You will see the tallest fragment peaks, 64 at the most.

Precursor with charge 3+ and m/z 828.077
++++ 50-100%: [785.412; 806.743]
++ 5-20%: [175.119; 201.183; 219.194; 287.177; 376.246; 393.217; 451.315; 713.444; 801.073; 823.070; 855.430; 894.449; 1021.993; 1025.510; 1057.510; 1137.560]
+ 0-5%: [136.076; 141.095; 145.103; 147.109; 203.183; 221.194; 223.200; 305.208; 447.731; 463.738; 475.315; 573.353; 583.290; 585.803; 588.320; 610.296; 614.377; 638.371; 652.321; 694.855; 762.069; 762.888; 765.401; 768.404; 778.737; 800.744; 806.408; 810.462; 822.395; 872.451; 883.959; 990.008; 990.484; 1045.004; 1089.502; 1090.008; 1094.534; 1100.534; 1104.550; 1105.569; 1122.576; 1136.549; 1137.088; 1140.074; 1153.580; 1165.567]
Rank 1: (itraq8)-AM(ox)ELEAEAM(ox)ANLSPDELRR
Confidence: confident
PTMs: an iTRAQ 8-plex tag on the N-terminus, oxidation on M2 and oxidation on M9
Elemental formula: C95[13C]7H172N29[15N]O37S2
Cleavages seen: 10 of 18
Organism: Phaeodactylum tricornutum
Neutral mass: 2481.209 Da
Order not shown by the fragments: M2-E3, A6-E7, M9-L12, P14-D15, E16-R18
Ion assignments: 175.119 [y1] | 573.353 [y4] | 287.177 [y4^2+] | 785.412 [y6] | 393.217 [y6^2+] | 872.451 [y7] | 694.855 [y12^2+] | 376.246 [b1] | 652.321 [b3] | 765.401 [b4] | 894.449 [b5] | 1094.534 [b7] | 1165.567 [b8] | 768.404 [y6-NH3] | 855.430 [y7-NH3] | 1153.580 [y10-NH3] | 1045.004 [y18-H2O^2+] | 806.743 [prec-CH4SO^3+] | 822.395 [prec-NH3^3+]

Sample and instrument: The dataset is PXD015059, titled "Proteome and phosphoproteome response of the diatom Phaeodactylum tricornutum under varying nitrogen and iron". This one is from Phaeodactylum tricornutum. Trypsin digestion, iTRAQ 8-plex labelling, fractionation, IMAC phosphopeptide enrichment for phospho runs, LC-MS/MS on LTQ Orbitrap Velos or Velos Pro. Conditions of this sample: material: cells. The proteins had been digested by trypsin. Source instrument: LTQ Orbitrap Velos.